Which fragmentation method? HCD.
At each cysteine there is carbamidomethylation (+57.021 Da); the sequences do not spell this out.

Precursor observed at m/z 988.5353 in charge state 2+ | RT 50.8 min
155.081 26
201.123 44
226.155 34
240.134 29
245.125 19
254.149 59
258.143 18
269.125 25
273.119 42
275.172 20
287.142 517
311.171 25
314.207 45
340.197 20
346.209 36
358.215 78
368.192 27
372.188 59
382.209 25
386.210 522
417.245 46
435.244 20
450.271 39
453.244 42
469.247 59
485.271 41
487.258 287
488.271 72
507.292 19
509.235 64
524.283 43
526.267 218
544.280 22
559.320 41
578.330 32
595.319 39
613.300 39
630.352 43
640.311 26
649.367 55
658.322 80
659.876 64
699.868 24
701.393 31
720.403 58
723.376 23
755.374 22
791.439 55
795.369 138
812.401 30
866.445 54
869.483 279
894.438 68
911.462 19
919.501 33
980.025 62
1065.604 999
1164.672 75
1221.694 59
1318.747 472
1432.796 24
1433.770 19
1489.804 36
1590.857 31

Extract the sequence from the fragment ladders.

Precursor record: m/z 988.5353 | charge 2+ | neutral mass 1975.056 Da.

Here is the y series, read from the C-terminus and starting from water plus a proton (19.018):
y2 275.172: +256.154 = a gap that could be K + Q
y3 346.209: +71.037 = A
y4 417.245: +71.036 = A
y6 559.320: +142.075 = maybe A + A
y7 630.352: +71.032 = A
y8 701.393: +71.041 = A
y10 869.483: +168.090 = a gap that could be A + P
y12 1065.604: +196.121 = a gap that could be P + V
y13 1164.672: +99.068 = V
y14 1221.694: +57.022 = G
y15 1318.747: +97.053 = P
y16 1432.796: +114.049 = N
y17 1489.804: +57.008 = G
y18 1590.857: +101.053 = T
The gap from the last y ion to the whole peptide (MH+) is 385.21, which corresponds to a gap of unknown composition

b ladder, read from the N-terminal end, beginning with a proton (1.007):
b? 287.142: +286.135 = a gap of unknown composition
b? 386.210: +99.068 = V
b? 487.258: +101.048 = T
b? 544.280: +57.022 = G
b? 658.322: +114.042 = N
b? 755.374: +97.052 = P
b? 812.401: +57.027 = G
b? 911.462: +99.061 = V

Combined: <gap 286.135>VTGNPGV<gap 196.121><gap 168.090>AA<gap 142.075>AA<gap 256.154>. These steps give only the mass of each gap.

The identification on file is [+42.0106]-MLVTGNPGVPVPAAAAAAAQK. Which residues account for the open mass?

286.135 = [+42.0106]-ML (calculated 286.135)
196.121 = PV (calculated 196.121)
168.090 = PA (calculated 168.090)
142.075 = AA (calculated 142.074)
256.154 = QK (calculated 256.154)
Total: 1975.056 Da calculated, 1975.056 Da from the precursor.

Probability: 0.99
Peaks accounted for: 275.172 y2+, 346.209 y3+, 417.245 y4+, 559.320 y6+, 630.352 y7+, 701.393 y8+, 869.483 y10+, 435.244 y10++, 1065.604 y12+, 1164.672 y13+, 1221.694 y14+, 1318.747 y15+, 659.876 y15++, 1432.796 y16+, 1489.804 y17+, 1590.857 y18+, 287.142 b2+, 386.210 b3+, 487.258 b4+, 544.280 b5+, 658.322 b6+, 755.374 b7+, 812.401 b8+, 911.462 b9+, 258.143 y2-NH3+, 469.247 b4-H2O+, 526.267 b5-H2O+, 640.311 b6-H2O+, 795.369 b8-NH3+, 894.438 b9-NH3+, 358.215 a3+, 980.025 p-NH3++, 155.081 internal PG, 201.123 internal VT, 240.134 internal PAA, 254.149 internal PGV, 269.125 internal GNP, 273.119 internal TGN, 311.171 internal PAAA, 314.207 internal LVT, 368.192 internal NPGV, 372.188 internal VTGN, 382.209 internal PAAAA, 450.271 internal PGVPV, 453.244 internal PAAAAA, 507.292 internal PVPAAA